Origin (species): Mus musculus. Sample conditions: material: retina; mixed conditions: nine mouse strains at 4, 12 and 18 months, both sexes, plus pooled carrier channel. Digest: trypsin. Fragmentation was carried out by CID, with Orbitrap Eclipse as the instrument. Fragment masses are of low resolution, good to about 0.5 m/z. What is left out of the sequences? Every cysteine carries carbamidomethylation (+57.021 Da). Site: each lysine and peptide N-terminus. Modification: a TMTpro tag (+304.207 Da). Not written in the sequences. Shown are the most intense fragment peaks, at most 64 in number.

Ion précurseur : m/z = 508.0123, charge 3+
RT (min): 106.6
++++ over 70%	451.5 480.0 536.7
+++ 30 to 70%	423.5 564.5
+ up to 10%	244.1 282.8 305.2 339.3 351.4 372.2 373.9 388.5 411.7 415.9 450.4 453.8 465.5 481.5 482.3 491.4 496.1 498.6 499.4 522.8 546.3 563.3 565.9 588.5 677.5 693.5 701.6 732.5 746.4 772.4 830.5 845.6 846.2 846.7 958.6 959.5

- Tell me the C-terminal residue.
  K = lysine.

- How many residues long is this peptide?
  Residue count: 8.

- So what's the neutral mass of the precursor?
  Result 1521.015 Da; calc: (m/z − 1.00728) × 3.

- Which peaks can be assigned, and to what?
  339.3 → y3(2+)
373.9 → b4(2+)
423.5 → b5(2+)
451.5 → y1
480.0 → b6(2+)
536.7 → b7(2+)
564.5 → y2
677.5 → y3
746.4 → b4
845.6 → b5

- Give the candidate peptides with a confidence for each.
  SQLIVLLK
Conf.: high

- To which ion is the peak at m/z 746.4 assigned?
  The annotation at m/z 746.4 is b4, which stands for the first 4 residues (SQLI), charge 1+.

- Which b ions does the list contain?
  b4, b5, b6 and b7.